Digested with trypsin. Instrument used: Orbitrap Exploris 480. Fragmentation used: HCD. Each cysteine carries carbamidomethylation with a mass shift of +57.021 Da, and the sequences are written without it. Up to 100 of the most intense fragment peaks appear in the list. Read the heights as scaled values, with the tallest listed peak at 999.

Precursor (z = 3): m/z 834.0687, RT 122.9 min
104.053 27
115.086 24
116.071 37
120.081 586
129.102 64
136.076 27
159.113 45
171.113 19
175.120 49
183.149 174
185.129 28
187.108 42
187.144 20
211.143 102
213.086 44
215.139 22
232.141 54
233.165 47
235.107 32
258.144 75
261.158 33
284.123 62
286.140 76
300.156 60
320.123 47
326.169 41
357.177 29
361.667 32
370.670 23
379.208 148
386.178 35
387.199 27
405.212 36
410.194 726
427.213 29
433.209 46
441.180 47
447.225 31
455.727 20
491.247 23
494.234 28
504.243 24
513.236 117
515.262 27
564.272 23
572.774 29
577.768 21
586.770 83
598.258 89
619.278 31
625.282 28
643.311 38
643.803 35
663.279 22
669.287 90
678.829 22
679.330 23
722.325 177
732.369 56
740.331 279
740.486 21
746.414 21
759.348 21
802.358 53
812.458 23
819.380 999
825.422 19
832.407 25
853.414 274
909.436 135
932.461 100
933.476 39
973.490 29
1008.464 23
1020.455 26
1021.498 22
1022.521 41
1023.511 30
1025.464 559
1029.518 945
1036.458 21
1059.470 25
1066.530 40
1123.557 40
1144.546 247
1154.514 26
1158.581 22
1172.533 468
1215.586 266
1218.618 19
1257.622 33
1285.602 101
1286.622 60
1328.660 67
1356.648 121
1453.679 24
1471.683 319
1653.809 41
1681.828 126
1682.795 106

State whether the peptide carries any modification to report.
None to report.

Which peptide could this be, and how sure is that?
DRNPDAALGDFIADPLPPMDFGR
Confidence in the match: 99%

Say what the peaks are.
104.053 imm M | 120.081 imm F | 171.113 int LG | 175.120 y1 | 183.149 int PL-CO | 185.129 int AL | 211.143 int PL | 213.086 int PD | 232.141 y2 | 233.165 int FI-CO | 261.158 int FI | 284.123 int PDA | 286.140 int LGD | 300.156 int IAD | 320.123 int GDF | 326.169 int DPL | 357.177 int ALGD | 361.667 y6++ | 370.670 b7++ | 379.208 y3 | 386.178 b3 | 410.194 y7++ | 427.213 b8++ | 433.209 int LGDF | 441.180 int PPMD | 447.225 int DFIA | 455.727 b9++ | 494.234 y4 | 513.236 b10++ | 515.262 y9++ | 572.774 y10++ | 577.768 b11-H2O++ | 586.770 b11++ | 598.258 b5 | 643.311 b12++ | 678.829 b13++ | 679.330 b13++ isotope | 722.325 y6 | 740.331 b7 | 802.358 y7-NH3 | 819.380 y7 | 825.422 a8 | 832.407 b16-H2O++ | 853.414 b8 | 932.461 y8 | 1025.464 b10 | 1029.518 y9 | 1144.546 y10 | 1154.514 b11-H2O | 1172.533 b11 | 1215.586 y11 | 1328.660 y12 | 1356.648 b13 | 1453.679 b14-H2O | 1471.683 b14 | 1681.828 b16

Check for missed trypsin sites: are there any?
Missed after R2; count 1.